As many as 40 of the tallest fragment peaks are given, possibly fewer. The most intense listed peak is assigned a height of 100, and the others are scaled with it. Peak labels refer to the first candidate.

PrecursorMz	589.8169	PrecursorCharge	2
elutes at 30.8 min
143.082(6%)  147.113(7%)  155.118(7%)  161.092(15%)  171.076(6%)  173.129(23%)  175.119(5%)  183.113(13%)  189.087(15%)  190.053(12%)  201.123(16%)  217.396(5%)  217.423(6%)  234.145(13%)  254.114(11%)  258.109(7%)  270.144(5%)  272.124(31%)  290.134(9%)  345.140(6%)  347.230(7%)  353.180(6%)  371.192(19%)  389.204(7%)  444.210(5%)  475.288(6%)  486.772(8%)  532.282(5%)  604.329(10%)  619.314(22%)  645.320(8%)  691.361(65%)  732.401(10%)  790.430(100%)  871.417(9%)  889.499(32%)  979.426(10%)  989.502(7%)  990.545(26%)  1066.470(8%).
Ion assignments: {"147.113": "y1+", "234.145": "y2+", "347.230": "y3+", "475.288": "y4+", "604.329": "y5+", "691.361": "y6+", "790.430": "y7+", "889.499": "y8+", "990.545": "y9+", "189.087": "b2+", "290.134": "b3+", "389.204": "b4+", "486.772": "y9-H2O++", "171.076": "b2-H2O+", "272.124": "b3-H2O+", "371.192": "b4-H2O+", "161.092": "a2+", "173.129": "internal TV-CO", "183.113": "internal TV-H2O", "201.123": "internal TV", "258.109": "internal EQ", "345.140": "internal SEQ", "444.210": "internal VSEQ"}
Top hit: TSTVVSEQISK (prob. 99%)
Theoretical neutral mass: 1177.6190 Da
Precursor error: +0.2 ppm
Intensity explained: 76%
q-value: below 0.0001
Protein match: Ankyrin 2 (ANK2, A0AAA9T728)
Residues whose order the peaks leave open: T1-S2

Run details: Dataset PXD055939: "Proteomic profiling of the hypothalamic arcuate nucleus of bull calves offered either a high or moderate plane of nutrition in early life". This sample is of Bos taurus origin. The study asks how a high versus moderate plane of nutrition from 2 to 12 weeks of age affects the proteome of the hypothalamic arcuate nucleus in dairy bull calves, in the context of earlier reproductive development. Arcuate nucleus tissue was collected at 12 weeks of age from calves in both diet groups and analysed by label-free proteomics, alongside miRNA and mRNA sequencing. Conditions of this sample: material: hypothalamic arcuate nucleus. Proteolytic enzyme: trypsin. How were the spectra acquired? On Q Exactive HF, using HCD.